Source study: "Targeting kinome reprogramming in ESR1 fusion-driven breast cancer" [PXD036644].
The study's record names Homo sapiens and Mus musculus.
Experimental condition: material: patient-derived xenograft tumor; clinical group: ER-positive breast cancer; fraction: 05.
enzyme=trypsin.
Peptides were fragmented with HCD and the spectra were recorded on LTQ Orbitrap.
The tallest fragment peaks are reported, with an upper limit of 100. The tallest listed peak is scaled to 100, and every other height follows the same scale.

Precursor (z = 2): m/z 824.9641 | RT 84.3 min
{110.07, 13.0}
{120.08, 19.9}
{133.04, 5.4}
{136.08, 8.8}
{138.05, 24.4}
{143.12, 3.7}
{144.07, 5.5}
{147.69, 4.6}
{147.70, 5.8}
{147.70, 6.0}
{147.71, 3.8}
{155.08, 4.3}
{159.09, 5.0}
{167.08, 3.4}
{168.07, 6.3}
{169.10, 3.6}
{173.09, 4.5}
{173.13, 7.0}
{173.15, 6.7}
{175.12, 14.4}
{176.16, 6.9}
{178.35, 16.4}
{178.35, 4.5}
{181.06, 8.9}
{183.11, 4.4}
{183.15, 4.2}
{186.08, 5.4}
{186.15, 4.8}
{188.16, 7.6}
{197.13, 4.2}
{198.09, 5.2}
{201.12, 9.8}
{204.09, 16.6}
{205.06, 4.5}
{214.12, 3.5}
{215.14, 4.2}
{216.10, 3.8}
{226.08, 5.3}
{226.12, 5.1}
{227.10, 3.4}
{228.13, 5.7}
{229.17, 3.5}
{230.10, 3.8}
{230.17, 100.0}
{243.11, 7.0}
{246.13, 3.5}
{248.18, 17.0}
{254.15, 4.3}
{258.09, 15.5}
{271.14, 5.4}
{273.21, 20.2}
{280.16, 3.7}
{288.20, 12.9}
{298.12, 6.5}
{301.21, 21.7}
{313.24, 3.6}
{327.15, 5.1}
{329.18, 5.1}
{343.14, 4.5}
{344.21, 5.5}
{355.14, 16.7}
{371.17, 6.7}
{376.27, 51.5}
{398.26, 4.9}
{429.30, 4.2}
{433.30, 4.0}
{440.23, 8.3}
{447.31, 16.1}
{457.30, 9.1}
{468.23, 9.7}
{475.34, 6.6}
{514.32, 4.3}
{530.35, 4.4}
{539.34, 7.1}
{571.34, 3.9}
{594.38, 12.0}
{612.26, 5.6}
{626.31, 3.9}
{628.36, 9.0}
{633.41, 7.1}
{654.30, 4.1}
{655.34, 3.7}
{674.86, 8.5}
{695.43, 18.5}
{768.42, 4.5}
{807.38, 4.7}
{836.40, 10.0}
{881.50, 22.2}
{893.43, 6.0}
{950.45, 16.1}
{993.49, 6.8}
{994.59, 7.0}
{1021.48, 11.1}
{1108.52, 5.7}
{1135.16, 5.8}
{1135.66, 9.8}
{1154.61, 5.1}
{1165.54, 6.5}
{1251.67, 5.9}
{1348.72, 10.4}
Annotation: y1 at 376.27, y2 at 447.31, y3 at 594.38, y4 at 695.43, y5 at 881.50, y6 at 994.59, y7 at 1154.61, y8 at 1251.67, y9 at 1348.72, y9^2+ at 674.86, b1 at 301.21, b2 at 398.26, b4 at 655.34, b5 at 768.42, y2-H2O at 429.30, a1 at 273.21, internal-PPC(cam) at 355.14, internal-PC(cam)I at 371.17, internal-PPC(cam)I at 468.23, internal-PPC(cam)IW at 654.30, imm(F) at 120.08, imm(C(cam)) at 133.04, imm(W) at 159.09, intact tag at 230.17
Ranking:
1. (tmt)-APPC(cam)IWTFAK(tmt), probability 0.99
Modifications: a TMT 6/10/11-plex tag on the N-terminus, carbamidomethylation on C4 and a TMT 6/10/11-plex tag on K10
Precursor error: -4.6 ppm
Share of listed intensity explained: 42%
Bond coverage: 9 of 9
Neutral mass: 1647.914 Da
Order not fixed by the main ion series: none